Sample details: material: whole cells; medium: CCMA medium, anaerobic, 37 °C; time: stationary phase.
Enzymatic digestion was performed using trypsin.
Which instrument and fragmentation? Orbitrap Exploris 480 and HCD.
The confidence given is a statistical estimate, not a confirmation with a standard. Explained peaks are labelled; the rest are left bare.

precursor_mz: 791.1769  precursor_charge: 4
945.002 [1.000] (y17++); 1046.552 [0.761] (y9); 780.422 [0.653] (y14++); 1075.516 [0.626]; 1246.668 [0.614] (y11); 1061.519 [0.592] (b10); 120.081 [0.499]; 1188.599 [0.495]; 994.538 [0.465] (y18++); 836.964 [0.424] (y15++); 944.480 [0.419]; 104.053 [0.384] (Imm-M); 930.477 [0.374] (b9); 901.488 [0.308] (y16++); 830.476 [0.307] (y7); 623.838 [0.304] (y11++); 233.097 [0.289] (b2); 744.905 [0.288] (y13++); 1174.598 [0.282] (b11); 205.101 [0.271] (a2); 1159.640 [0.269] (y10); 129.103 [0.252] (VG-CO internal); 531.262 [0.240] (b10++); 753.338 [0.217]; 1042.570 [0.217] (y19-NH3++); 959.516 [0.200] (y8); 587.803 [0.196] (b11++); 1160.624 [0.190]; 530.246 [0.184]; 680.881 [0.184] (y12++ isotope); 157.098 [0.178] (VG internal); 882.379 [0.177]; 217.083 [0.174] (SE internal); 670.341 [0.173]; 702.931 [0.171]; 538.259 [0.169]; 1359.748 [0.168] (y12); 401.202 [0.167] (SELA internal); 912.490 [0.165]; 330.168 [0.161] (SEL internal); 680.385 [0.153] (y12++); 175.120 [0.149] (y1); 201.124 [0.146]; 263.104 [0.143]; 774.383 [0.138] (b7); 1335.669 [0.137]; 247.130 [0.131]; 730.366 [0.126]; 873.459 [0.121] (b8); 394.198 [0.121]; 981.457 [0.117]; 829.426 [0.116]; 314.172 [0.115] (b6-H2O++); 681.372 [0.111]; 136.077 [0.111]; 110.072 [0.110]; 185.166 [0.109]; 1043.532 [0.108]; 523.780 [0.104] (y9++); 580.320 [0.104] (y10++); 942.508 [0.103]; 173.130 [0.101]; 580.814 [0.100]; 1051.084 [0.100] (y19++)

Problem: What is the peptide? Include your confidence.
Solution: TMVQKGEVGMLVSELAEISISEGEEVKLR
Conf.: fairly high, 90%
Probable co-eluting peptide: SLTREDLEMLFDI, charge 2, m/z 791.40; its peaks: b2 at 201.124 | y2 at 247.130 | y3 at 394.198 | b8 at 944.480 | b9 at 1075.516 | b10 at 1188.599 | b11 at 1335.669